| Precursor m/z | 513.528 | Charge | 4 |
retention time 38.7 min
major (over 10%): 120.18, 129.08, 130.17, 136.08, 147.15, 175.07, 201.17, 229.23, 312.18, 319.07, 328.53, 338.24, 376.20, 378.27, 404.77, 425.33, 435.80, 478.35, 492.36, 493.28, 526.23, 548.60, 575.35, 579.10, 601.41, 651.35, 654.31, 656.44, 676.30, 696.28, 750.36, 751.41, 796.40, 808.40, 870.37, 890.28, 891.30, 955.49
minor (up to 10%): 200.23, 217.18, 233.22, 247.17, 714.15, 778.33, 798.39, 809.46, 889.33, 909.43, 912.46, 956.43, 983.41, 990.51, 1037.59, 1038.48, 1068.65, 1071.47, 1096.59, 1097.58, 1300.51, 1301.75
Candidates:
1) QRAHYVDIIFGPQTLHR - 99%
Calculated monoisotopic mass: 2050.0861 Da
Explained intensity: 58%
Cleavages seen: 12 of 16
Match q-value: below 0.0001
Neutral mass: 2050.083 Da
Labelled peaks: 175.07 (y1) | 312.18 (y2) | 425.33 (y3) | 526.23 (y4) | 654.31 (y5) | 751.41 (y6) | 376.20 (y6^2) | 808.40 (y7) | 404.77 (y7^2) | 955.49 (y8) | 478.35 (y8^2) | 1068.65 (y9) | 247.17 (b4^2) | 378.27 (b6^2) | 870.37 (b7) | 435.80 (b7^2) | 983.41 (b8) | 492.36 (b8^2) | 1096.59 (b9) | 1300.51 (b11) | 338.24 (b3-H2O) | 328.53 (b5^2 or b8^3) | 120.18 (imm. F) | 136.08 (imm. Y) | 809.46 (y7 iso1) | 956.43 (y8 iso1) | 1097.58 (b9 iso1)

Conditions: Digest: trypsin. Which instrument and fragmentation? Orbitrap Fusion and HCD. The fragment scans are low resolution (about ±0.5 m/z).